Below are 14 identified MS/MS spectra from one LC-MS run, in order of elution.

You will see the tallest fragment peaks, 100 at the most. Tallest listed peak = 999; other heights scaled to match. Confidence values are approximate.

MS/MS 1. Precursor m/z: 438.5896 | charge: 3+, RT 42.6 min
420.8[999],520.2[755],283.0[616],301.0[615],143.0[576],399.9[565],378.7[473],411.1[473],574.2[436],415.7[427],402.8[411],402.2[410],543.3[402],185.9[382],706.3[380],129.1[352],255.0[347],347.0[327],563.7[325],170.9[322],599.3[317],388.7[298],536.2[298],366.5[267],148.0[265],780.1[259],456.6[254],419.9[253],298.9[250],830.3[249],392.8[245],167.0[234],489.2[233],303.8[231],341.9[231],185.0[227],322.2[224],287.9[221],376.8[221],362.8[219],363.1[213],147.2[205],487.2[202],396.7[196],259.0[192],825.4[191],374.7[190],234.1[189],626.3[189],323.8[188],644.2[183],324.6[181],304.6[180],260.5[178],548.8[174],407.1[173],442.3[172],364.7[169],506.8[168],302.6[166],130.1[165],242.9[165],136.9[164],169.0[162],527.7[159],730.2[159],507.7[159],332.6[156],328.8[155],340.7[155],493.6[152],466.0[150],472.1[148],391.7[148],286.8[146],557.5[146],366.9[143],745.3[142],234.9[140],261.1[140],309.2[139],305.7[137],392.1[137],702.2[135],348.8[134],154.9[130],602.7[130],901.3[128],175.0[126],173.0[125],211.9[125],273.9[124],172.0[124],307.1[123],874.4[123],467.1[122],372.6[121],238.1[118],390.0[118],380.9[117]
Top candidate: NGAVAAQKVGALSK, 99%
Protein: Thioredoxin (trxA, Q0K932)
Observed mass: 1312.747 Da
Fragment annotation:
147.2 y1
234.1 y2
347.0 y3
574.2 y6
415.7 y8²⁺
129.1 y1-H2O

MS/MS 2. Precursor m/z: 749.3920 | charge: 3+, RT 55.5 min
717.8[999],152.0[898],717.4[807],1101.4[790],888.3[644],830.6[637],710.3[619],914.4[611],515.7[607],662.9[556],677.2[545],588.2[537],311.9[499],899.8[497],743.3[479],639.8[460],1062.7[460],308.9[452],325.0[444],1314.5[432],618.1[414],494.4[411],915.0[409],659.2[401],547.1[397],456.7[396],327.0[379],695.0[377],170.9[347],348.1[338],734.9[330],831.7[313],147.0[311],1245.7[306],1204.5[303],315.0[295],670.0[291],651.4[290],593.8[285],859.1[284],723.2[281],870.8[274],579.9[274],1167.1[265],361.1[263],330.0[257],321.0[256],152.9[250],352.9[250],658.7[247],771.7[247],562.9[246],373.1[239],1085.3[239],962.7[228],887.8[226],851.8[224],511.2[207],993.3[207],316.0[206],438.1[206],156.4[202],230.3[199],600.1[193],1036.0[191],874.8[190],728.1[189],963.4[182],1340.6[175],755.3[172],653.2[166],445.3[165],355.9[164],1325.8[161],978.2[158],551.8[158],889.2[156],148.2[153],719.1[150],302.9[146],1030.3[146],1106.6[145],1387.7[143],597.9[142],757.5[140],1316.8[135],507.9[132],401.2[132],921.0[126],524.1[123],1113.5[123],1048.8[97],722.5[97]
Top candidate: IESAANTTAAAGSAAAPAKAATTTK, 99%
Protein: Hypothetical lipoprotein (H16_B2304, Q0JYT8)
Observed mass: 2245.154 Da
Fragment annotation:
147.0 y1
1101.4 y12
551.8 y12²⁺
1245.7 y14
1316.8 y15
659.2 y15²⁺
1387.7 y16
639.8 y22³⁺
330.0 b3
401.2 b4
1340.6 b16-H2O
888.3 y9 or y20²⁺

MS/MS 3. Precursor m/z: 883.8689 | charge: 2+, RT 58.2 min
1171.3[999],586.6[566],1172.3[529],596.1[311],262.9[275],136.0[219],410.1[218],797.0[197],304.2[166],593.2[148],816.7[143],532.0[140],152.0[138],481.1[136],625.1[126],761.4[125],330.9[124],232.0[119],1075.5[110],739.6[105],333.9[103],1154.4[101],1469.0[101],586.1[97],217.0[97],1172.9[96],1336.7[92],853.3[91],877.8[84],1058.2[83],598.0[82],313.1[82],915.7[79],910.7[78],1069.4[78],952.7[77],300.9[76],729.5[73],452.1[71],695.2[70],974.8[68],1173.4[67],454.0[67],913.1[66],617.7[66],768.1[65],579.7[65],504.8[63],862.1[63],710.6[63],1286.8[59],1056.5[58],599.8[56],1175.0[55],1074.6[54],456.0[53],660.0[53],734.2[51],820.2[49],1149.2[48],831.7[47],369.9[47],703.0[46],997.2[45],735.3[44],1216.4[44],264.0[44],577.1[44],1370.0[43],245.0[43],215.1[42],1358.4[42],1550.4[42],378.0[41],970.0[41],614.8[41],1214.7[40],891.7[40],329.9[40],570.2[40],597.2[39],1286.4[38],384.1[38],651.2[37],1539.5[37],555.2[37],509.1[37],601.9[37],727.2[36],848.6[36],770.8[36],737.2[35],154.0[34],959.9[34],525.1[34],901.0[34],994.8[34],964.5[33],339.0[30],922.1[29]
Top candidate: M(+15.99)DFADPPQDSASNAER, 90%
Protein: Uncharacterized protein (H16_A1355, Q0KBX8)
Observed mass: 1765.723 Da
Fragment annotation:
304.2 y2
734.2 y7
1171.3 y11
586.6 y11²⁺
1286.4 y12
262.9 b2
410.1 b3
481.1 b4
596.1 b5
1056.5 y10-H2O
1154.4 y11-NH3
245.0 b2-H2O
597.2 b5 M+1
1172.3 y11 M+1

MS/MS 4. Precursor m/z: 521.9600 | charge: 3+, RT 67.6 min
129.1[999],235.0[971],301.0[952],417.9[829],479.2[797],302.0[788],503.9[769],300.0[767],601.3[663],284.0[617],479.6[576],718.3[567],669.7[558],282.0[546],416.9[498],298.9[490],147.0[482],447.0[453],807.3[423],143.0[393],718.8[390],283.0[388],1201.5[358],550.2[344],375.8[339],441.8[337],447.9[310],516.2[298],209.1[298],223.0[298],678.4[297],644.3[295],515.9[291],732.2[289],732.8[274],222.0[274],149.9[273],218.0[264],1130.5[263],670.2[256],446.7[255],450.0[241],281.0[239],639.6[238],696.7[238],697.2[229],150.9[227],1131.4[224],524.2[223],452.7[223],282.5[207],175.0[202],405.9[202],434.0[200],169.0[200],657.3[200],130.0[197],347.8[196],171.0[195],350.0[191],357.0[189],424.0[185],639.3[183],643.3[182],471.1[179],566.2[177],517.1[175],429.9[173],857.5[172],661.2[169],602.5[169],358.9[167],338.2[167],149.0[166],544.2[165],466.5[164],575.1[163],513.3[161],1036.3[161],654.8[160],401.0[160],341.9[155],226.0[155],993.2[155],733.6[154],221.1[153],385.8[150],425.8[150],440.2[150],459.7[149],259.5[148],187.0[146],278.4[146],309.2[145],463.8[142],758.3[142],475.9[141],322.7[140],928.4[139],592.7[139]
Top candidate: GAPHAPLLEKQFQK, 99%
Protein: Large ribosomal subunit protein uL2 (rplB, Q0K622)
Observed mass: 1562.858 Da
Fragment annotation:
147.0 y1
550.2 y4
678.4 y5
807.3 y6
1130.5 y9
566.2 y9²⁺
1201.5 y10
601.3 y10²⁺
669.7 y11²⁺
447.0 y11³⁺
718.3 y12²⁺
479.2 y12³⁺
226.0 b3
644.3 b7
322.7 b7²⁺
129.1 b2 or y1-H2O
515.9 precursor-H2O³⁺
1131.4 y9 M+1

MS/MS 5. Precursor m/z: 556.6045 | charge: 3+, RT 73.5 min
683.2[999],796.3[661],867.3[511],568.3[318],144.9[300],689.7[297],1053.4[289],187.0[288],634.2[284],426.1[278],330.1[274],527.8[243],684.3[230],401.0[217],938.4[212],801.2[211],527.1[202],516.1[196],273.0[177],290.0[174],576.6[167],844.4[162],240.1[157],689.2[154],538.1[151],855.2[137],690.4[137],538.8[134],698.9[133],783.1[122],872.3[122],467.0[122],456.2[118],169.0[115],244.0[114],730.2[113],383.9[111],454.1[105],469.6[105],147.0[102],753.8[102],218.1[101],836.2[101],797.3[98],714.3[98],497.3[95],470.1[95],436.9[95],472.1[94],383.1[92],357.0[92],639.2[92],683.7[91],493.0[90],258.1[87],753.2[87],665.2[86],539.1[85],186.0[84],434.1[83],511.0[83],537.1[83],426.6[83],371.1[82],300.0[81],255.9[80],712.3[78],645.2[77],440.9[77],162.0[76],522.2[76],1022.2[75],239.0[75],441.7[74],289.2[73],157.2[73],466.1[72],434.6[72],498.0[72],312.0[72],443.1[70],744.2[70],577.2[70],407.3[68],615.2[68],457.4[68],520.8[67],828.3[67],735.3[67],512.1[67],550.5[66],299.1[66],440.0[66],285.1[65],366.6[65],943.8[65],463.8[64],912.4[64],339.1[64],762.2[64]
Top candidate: SGQQDVDAALDAAHAAK, 99%
Protein: Acetaldehyde dehydrogenase 2 (acoD, P46368)
Observed mass: 1666.792 Da
Fragment annotation:
147.0 y1
218.1 y2
289.2 y3
426.1 y4
497.3 y5
568.3 y6
683.2 y7
796.3 y8
867.3 y9
434.1 y9²⁺
938.4 y10
469.6 y10²⁺
1053.4 y11
527.1 y11²⁺
576.6 y12²⁺
634.2 y13²⁺
762.2 y15²⁺
144.9 b2
273.0 b3
516.1 b5
615.2 b6
730.2 b7
801.2 b8
872.3 b9
712.3 b7-H2O
401.0 b4 or b8²⁺
797.3 y8 M+1

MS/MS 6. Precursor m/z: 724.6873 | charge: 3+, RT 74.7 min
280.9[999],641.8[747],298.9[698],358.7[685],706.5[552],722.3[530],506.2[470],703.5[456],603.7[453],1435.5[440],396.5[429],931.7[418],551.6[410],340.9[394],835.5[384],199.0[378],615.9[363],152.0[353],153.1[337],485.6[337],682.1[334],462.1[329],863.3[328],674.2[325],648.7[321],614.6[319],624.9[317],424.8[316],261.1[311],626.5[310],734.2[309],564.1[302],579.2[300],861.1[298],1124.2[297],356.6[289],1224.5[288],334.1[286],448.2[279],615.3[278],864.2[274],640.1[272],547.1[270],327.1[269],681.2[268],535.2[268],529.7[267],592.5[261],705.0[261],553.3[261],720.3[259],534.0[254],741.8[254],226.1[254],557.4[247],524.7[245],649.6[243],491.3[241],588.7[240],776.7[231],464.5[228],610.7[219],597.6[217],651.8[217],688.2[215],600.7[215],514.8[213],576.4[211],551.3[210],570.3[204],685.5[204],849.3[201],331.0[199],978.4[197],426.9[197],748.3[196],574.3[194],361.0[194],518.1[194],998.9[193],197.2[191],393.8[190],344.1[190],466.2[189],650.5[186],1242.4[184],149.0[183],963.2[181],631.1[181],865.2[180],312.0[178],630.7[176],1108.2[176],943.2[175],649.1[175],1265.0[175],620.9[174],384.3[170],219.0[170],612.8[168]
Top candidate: GKKPDVIM(+15.99)YGGM(+15.99)DATGGPFAK, 90%
Protein: ABC-type transporter, periplasmic component: HAAT family (livK2, Q0K7B6)
Observed mass: 2171.040 Da
Fragment annotation:
462.1 y4
576.4 y6
863.3 y9
506.2 y10²⁺
553.3 b10²⁺
978.4 b19²⁺
748.3 y8 or b14²⁺

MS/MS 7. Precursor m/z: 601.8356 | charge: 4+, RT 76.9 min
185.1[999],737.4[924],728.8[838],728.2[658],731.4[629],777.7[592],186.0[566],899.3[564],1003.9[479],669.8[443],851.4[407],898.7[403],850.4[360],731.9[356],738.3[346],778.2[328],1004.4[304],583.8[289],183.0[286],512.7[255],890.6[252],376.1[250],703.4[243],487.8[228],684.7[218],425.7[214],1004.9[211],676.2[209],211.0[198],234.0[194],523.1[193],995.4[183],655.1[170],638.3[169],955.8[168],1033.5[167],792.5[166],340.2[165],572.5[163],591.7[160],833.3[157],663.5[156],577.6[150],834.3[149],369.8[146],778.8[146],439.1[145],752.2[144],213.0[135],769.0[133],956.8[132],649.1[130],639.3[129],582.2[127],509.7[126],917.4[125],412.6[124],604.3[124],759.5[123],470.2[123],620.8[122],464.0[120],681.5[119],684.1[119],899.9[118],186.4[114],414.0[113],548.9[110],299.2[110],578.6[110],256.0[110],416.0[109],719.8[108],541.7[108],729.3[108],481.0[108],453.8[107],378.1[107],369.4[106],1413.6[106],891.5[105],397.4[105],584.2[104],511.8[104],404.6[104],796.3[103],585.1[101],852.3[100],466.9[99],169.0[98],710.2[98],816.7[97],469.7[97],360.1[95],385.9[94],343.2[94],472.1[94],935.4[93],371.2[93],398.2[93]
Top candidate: VLGKPIEIVSADHQNKADIAASK, 99%
Protein: ABC transporter substrate-binding protein (H16_A3660, Q0K5K4)
Observed mass: 2403.313 Da
Fragment annotation:
234.0 y2
376.1 y4
604.3 y6
917.4 y9
591.7 y11²⁺
649.1 y12²⁺
684.7 y13²⁺
728.8 y14²⁺
777.7 y15²⁺
899.3 y17²⁺
1003.9 y19²⁺
669.8 y19³⁺
731.4 y21³⁺
213.0 b2
737.4 b7
369.4 b7²⁺
850.4 b8
425.7 b8²⁺
185.1 a2
738.3 b7 M+1

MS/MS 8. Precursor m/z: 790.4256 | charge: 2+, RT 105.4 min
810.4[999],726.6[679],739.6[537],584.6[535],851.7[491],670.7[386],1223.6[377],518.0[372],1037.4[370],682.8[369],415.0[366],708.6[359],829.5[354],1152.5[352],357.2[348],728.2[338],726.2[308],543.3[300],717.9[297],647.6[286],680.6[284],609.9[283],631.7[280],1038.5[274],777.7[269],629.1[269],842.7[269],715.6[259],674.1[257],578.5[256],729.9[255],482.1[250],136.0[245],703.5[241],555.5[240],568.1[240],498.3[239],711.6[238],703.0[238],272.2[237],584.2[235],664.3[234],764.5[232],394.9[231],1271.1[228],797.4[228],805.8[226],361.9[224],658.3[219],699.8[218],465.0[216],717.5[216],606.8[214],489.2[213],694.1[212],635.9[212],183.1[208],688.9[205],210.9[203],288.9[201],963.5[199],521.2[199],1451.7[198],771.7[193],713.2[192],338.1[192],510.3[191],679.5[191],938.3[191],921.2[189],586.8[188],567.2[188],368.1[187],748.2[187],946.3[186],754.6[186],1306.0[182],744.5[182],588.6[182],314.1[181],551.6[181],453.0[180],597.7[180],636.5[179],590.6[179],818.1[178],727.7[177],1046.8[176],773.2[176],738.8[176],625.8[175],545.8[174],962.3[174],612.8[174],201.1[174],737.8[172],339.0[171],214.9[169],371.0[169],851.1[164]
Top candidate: GADIADVQPGALSLPR, 99%
Protein: Dipeptidase PepE (pepE1, Q0K9C5)
Observed mass: 1578.837 Da
Fragment annotation:
272.2 y2
713.2 y7
810.4 y8
938.3 y9
1037.4 y10
1152.5 y11
1223.6 y12
1451.7 y14
726.6 y14²⁺
357.2 b4
543.3 b6
1038.5 y10 M+1

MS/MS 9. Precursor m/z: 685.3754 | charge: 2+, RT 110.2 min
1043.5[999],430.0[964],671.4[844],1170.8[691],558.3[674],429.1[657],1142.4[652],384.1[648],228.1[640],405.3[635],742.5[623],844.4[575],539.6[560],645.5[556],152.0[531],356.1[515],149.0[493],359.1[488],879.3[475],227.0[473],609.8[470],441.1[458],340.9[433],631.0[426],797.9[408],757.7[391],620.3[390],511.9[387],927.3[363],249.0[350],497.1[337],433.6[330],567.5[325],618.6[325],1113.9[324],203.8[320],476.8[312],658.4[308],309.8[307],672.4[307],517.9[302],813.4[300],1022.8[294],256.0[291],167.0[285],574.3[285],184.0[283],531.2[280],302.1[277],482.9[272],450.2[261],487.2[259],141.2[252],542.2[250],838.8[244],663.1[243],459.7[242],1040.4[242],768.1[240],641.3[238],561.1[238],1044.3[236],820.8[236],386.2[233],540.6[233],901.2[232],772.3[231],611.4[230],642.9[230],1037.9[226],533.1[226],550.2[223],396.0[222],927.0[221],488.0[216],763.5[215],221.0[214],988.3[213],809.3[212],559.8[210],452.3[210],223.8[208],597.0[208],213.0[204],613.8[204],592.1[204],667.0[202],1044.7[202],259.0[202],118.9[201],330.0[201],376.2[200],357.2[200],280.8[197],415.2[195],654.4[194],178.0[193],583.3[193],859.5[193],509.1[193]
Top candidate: GGIVDDAALAQALR, 99%
Protein: D-glycerate dehydrogenase (H16_A2586, Q0K8K2)
Observed mass: 1368.736 Da
Fragment annotation:
359.1 y3
487.2 y4
558.3 y5
671.4 y6
742.5 y7
813.4 y8
1043.5 y10
228.1 b3
654.4 y6-NH3
672.4 y6 M+1

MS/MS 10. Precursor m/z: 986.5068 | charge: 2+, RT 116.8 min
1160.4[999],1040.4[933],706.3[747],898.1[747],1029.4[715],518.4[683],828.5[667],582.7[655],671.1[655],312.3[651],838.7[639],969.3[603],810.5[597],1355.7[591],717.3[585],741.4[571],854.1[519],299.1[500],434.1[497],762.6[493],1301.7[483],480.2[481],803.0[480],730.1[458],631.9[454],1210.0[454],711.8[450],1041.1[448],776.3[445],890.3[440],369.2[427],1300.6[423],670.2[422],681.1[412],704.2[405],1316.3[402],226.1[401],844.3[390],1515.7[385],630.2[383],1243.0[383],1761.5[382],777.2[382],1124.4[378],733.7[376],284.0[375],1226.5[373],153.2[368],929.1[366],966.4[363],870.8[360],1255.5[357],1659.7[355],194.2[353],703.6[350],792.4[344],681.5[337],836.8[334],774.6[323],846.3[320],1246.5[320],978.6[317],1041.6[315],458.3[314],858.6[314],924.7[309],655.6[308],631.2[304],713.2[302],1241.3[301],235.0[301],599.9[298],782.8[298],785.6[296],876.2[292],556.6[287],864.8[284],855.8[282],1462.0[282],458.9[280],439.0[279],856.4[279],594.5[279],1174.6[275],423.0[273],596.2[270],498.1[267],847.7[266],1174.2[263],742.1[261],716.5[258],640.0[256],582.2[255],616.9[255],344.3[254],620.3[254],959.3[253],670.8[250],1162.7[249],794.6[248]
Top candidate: LLDM(+15.99)QEDAAPQLLLTER, 90%
Observed mass: 1970.999 Da
Fragment annotation:
518.4 y4
969.3 y8
1040.4 y9
556.6 y10²⁺
1226.5 y11
1355.7 y12

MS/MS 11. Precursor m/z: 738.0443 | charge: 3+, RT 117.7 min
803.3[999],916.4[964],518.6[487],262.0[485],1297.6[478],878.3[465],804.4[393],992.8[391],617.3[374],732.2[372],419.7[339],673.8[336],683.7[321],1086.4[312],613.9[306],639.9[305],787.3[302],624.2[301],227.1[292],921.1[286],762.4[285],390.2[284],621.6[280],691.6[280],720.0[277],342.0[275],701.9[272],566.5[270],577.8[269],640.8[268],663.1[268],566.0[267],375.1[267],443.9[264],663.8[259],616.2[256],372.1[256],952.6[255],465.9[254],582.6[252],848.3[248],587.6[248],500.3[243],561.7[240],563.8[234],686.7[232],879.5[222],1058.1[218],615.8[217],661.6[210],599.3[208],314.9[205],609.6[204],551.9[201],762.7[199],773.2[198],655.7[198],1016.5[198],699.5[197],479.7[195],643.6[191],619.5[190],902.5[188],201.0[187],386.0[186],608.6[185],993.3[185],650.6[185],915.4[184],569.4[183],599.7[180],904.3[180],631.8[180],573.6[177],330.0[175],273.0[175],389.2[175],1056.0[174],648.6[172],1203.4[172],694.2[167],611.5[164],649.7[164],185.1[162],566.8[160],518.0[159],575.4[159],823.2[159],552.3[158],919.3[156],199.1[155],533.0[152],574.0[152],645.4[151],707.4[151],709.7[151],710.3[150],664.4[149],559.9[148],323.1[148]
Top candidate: NM(+15.99)IGAFHQPNAVIADIDTLR, 99%
Protein: 3-dehydroquinate synthase (aroB, Q0K669)
Observed mass: 2211.111 Da
Fragment annotation:
389.2 y3
617.3 y5
803.3 y7
916.4 y8
1086.4 y10
1297.6 y12
919.3 y17²⁺
262.0 b2
375.1 b3
787.3 b7
915.4 b8
563.8 b10²⁺
372.1 y3-NH3
639.9 b12-H2O²⁺
599.3 b11²⁺ or y5-H2O
804.4 y7 M+1

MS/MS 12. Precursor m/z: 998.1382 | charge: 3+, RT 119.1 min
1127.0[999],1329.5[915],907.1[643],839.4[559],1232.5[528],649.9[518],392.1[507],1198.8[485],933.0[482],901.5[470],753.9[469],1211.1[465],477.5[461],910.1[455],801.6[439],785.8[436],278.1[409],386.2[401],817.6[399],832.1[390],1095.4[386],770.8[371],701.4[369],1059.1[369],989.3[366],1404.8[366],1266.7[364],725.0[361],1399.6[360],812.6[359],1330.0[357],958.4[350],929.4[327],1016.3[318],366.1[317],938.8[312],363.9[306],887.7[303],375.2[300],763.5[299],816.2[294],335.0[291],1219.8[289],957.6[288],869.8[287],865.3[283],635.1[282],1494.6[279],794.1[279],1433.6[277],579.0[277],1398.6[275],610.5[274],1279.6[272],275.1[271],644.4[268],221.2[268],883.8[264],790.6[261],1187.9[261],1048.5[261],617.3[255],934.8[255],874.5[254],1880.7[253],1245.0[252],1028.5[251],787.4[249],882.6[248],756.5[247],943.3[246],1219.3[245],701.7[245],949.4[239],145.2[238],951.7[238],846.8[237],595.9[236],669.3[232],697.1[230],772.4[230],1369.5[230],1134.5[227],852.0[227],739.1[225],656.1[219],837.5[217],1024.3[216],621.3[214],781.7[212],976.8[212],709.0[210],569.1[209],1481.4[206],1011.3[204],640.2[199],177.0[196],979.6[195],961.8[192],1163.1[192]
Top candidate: GNYGYNAASGEYGDLVEM(+15.99)GVLDPTKVTR, 90%
Protein: Chaperonin GroEL (groEL, Q0KDR7)
Observed mass: 2991.393 Da
Fragment annotation:
375.2 y3
701.4 y6
929.4 y8
1028.5 y9
1232.5 y11
787.4 y14²⁺
1048.5 y19²⁺
1127.0 y21²⁺
1219.8 y23²⁺
1329.5 y25²⁺
335.0 b3
392.1 b4
669.3 b6
816.2 b16²⁺ or y7

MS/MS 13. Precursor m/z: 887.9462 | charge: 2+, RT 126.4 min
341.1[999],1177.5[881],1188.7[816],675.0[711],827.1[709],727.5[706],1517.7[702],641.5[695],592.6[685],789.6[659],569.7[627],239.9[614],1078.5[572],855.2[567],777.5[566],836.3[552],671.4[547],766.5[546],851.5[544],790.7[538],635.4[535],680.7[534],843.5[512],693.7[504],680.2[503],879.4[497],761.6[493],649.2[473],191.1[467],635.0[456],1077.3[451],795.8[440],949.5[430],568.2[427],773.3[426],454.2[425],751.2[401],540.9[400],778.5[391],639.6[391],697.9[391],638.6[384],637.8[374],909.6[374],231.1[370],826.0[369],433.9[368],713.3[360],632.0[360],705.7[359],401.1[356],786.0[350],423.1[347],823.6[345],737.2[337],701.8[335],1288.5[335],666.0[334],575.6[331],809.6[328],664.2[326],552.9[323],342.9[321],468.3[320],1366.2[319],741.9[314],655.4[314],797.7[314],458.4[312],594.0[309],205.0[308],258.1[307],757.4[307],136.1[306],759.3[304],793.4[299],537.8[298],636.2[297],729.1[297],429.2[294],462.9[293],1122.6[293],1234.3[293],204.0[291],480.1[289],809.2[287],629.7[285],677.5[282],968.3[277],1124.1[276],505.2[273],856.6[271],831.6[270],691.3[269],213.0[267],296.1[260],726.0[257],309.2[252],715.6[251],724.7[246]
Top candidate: QEPDQVEILSGVFEGK, 99%
Protein: Chorismate synthase (aroC, Q0KC14)
Observed mass: 1773.878 Da
Fragment annotation:
204.0 y2
480.1 y4
836.3 y8
949.5 y9
1078.5 y10
1177.5 y11
1517.7 y14
759.3 y14²⁺
258.1 b2
680.2 b6-NH3
809.2 b7-NH3
1122.6 b10-NH3

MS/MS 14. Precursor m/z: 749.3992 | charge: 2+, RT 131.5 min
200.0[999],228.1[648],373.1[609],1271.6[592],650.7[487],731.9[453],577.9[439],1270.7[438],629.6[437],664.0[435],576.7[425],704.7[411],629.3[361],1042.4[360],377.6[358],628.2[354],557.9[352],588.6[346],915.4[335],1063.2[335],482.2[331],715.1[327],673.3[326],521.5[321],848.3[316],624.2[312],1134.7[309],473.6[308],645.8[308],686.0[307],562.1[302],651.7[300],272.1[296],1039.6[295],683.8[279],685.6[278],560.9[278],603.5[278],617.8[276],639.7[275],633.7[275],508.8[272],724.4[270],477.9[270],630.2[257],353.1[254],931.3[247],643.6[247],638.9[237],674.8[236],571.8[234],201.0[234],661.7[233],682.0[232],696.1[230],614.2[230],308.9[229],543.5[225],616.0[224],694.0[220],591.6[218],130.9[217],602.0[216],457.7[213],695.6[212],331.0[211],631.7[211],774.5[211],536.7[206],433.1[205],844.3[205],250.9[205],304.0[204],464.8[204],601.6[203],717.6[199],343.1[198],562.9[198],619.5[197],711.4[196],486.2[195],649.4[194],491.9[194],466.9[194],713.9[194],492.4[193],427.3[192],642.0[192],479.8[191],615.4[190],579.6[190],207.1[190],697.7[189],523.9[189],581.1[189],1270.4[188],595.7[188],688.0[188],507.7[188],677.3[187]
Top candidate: NLDLDAVEAAITPR, 99%
Protein: DegT/DnrJ/EryC1/StrS aminotransferase family protein (H16_B1639, Q0K0Q0)
Observed mass: 1496.784 Da
Fragment annotation:
272.1 y2
373.1 y3
486.2 y4
628.2 y6
1042.4 y10
1270.7 y12
228.1 b2
343.1 b3
642.0 b6
624.2 b6-H2O
724.4 b7-NH3
200.0 a2
614.2 a6

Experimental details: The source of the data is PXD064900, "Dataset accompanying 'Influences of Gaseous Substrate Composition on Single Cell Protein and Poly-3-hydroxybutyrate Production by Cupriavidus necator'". Sample source (organism): Cupriavidus necator H16. Sample details: strain: H16 (ATCC 17699); material: cell pellet; medium: defined minimal medium DSM 55 modified. Digestion enzyme: trypsin. For these measurements the instrument was Orbitrap Fusion Lumos. Expect fragment mass errors of up to 0.5 m/z.